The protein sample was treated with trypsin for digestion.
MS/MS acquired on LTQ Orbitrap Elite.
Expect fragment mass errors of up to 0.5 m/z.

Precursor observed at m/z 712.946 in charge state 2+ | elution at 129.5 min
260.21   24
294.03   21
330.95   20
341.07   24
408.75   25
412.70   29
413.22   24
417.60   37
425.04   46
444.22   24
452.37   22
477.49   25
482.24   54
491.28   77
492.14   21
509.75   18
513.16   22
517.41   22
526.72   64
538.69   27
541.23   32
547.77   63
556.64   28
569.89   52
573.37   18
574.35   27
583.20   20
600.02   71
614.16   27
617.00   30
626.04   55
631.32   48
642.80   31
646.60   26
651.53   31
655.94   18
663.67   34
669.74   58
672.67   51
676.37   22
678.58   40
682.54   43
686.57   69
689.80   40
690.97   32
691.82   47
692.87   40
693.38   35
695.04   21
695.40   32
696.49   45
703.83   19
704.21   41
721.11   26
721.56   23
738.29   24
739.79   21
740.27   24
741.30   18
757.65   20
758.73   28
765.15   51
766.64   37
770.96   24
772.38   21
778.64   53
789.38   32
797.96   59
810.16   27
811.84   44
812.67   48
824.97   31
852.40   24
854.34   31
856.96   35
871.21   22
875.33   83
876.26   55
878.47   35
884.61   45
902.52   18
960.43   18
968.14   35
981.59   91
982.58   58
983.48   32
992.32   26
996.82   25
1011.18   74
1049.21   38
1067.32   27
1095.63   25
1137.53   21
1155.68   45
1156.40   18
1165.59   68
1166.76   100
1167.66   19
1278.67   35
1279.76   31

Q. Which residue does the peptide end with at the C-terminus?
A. K, that is, lysine.

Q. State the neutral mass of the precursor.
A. 1423.877 Da = 2 × (m/z − 1.00728).

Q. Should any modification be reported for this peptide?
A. No, nothing to report.

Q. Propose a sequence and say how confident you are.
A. {"IRASLPTIELALK": "99%"}

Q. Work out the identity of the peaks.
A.
| m/z | ion |
|---|---|
| 260.21 | y2 |
| 341.07 | b3 |
| 444.22 | y4 |
| 541.23 | b5 |
| 573.37 | y5 |
| 686.57 | y6 |
| 704.21 | p-H2O++ |
| 721.56 | b7-H2O |
| 852.40 | b8 |
| 884.61 | y8 |
| 981.59 | b9 |
| 982.58 | b9 isotope |
| 1155.68 | y11 |
| 1165.59 | b11 |
| 1278.67 | b12 |
| 1279.76 | b12 isotope |

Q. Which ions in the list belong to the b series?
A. b3, b5, b8, b9, b11 and b12.